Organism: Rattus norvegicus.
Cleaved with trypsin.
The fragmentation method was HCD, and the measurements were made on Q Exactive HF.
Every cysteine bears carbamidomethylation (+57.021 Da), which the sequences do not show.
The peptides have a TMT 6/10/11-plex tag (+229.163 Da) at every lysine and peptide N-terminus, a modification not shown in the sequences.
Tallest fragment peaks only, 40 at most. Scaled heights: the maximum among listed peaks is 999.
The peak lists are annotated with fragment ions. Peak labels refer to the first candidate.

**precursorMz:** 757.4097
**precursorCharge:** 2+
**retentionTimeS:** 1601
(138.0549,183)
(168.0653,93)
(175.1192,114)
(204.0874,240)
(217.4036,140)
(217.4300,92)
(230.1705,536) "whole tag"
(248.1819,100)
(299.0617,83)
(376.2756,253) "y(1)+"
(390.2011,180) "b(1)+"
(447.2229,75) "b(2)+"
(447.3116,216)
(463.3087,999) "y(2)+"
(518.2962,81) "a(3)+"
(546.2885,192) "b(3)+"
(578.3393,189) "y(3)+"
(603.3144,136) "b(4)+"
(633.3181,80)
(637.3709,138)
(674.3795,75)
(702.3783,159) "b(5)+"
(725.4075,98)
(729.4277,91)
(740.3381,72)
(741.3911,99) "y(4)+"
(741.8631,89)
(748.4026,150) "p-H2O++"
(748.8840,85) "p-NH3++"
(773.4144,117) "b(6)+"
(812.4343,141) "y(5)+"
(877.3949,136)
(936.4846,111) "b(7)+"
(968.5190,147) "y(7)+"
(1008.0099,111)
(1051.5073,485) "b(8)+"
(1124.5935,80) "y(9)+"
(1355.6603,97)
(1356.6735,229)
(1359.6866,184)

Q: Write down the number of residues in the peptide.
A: Number of residues: 10.

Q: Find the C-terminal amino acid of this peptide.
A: Lysine, K.

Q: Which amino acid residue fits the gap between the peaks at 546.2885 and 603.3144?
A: gap=57.0259; residue=glycine (G); residue mass=57.0215

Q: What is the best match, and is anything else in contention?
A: CGVGVAYN[+0.9840]SK (0.99)

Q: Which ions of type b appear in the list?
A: b1, b2, b3, b4, b5, b6, b7 and b8.

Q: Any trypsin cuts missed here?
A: No missed sites.

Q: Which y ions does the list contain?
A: y1, y2, y3, y4, y5, y7 and y9.

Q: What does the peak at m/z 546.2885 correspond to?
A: At m/z 546.2885: b(3)+, corresponding to the first 3 residues (CGV), charge 1+.